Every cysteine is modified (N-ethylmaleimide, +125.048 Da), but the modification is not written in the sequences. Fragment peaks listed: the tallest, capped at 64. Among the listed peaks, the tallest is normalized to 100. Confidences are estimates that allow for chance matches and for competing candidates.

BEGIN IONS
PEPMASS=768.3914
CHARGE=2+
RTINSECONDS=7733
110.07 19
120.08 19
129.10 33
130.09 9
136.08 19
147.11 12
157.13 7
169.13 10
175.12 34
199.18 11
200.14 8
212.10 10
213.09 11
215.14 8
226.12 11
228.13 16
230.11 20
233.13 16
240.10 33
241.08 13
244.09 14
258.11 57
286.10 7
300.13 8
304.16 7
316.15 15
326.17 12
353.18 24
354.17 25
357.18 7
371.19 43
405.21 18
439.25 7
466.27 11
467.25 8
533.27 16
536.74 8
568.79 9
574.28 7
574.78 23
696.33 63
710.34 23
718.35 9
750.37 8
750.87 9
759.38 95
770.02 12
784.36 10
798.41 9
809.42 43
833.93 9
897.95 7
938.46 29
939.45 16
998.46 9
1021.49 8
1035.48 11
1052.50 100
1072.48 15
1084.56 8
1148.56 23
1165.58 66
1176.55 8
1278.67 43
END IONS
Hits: {"QEIINEIYQTER": "99%"}
Mods: none
Matched intensity: 70%
Backbone bonds with an ion: 10 of 11
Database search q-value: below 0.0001
Precursor neutral mass: 1534.768 Da
Order not shown by the fragments: Q1-E2
Assignments: [(136.08, "imm. Y"), (175.12, "y1"), (200.14, "internal-IN-CO"), (228.13, "internal-IN"), (230.11, "a2"), (240.10, "b2-H2O"), (241.08, "b2-NH3"), (244.09, "internal-NE"), (258.11, "b2"), (304.16, "y2"), (353.18, "b3-H2O"), (354.17, "b3-NH3"), (357.18, "internal-INE"), (371.19, "b3"), (405.21, "y3"), (466.27, "b4-H2O"), (467.25, "b4-NH3"), (533.27, "y4"), (574.78, "y9-NH3(2+)"), (696.33, "y5"), (710.34, "b6-NH3"), (759.38, "p-H2O(2+)"), (809.42, "y6"), (938.46, "y7"), (1035.48, "y8-NH3"), (1052.50, "y8"), (1148.56, "y9-NH3"), (1165.58, "y9"), (1278.67, "y10")]

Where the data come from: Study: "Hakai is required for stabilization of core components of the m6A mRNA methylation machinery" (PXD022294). The sample is from Drosophila melanogaster. Sample details: strain: S2R+; material: cells; genotype: control knockdown (lacZ dsRNA). Protein digestion was performed with trypsin. MS/MS on Q Exactive Plus, fragmentation by HCD.